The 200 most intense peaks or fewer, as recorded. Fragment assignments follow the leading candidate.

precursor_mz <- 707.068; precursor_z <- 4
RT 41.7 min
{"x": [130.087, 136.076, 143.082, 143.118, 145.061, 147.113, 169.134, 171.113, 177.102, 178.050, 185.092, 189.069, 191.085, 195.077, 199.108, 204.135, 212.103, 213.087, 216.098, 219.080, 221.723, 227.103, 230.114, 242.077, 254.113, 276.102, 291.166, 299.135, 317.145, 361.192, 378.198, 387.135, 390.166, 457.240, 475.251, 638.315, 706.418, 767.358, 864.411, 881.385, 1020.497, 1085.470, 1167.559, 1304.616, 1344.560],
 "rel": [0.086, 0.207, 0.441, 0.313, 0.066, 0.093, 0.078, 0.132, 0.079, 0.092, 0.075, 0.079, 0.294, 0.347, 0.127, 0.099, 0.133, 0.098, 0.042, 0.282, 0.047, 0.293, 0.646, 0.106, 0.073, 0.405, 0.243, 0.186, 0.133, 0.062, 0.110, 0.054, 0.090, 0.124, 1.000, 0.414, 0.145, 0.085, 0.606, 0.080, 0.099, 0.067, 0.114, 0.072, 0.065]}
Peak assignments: 147.113 = y1 +K | 204.135 = y2 +G | 291.166 = y3 +S | 378.198 = y4 +S | 475.251 = y5 +P | 638.315 = y6 +Y | 767.358 = y7 +E | 864.411 = y8 +P | 1020.497 = y10 +GV | 1167.559 = y11 +F | 1304.616 = y12 +H | 230.114 = b2 +TQ | 317.145 = b3 +S | 130.087 = y1-NH3 | 457.240 = y5-H2O | 212.103 = b2-H2O | 213.087 = b2-NH3 | 299.135 = b3-H2O | 1085.470 = b21-H2O(2+) | 143.118 = internal GL-CO | 145.061 = internal GS | 171.113 = internal GL | 185.092 = internal PS | 189.069 = internal MG | 191.085 = internal SM-CO | 199.108 = internal PE-CO | 216.098 = internal QS | 219.080 = internal SM | 227.103 = internal PE | 276.102 = internal SMG | 390.166 = internal PEY | 136.076 = imm Y
Best match: TQSMGLGSDGFTDSHHFGVPEYPSSGK
Estimated confidence: confident
Modifications: none
Molecular formula: C122H177N33O43S
Theoretical neutral mass: 2824.2399 Da
Matched intensity: 80%

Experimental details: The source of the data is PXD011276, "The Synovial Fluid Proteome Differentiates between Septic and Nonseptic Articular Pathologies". Source organism: Equus caballus. Recorded for this sample: material: synovial fluid; health: healthy; collection: post mortem, abattoir; extract: ProteoMiner low-abundance protein enrichment, on-bead tryptic digest. The digesting enzyme was trypsin. What were the spectra measured on? Q Exactive.